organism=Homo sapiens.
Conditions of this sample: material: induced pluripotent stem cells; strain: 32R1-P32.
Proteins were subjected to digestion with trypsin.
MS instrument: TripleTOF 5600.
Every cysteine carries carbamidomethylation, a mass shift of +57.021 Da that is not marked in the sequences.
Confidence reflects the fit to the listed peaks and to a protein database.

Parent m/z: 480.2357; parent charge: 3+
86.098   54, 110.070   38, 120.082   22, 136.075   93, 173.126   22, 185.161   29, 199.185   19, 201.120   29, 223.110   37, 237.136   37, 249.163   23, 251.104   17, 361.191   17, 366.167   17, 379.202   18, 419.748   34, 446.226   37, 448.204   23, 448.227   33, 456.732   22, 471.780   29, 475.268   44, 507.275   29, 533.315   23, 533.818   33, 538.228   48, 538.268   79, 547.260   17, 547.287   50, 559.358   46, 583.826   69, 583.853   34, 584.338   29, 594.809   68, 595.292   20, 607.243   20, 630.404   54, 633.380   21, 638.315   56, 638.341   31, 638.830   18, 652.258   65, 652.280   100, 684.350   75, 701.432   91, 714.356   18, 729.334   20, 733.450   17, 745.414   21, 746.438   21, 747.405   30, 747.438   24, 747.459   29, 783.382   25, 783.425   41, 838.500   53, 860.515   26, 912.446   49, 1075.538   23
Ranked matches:
  YSLYEVHVSGER, 0.99
Modified residues: none | Calculated monoisotopic mass: 1437.6888 Da | Precursor error: -2.5 ppm | Explained intensity: 35% | Bonds covered: 8 of 11 | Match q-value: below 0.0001 | Taxon: Homo sapiens | Precursor neutral mass: 1437.685 Da | Order taken from the database: V8-S9, G10-R12
Annotated peaks:
ion	m/z
y3	361.191
y5	547.287
y6	684.350
y7	783.425
y8	912.446
y8++	456.732
y9	1075.538
y9++	538.268
y10++	594.809
y11++	638.315
b2	251.104
y8-NH3++	448.227
a2	223.110
L/I immonium	86.098
H immonium	110.070
Y immonium	136.075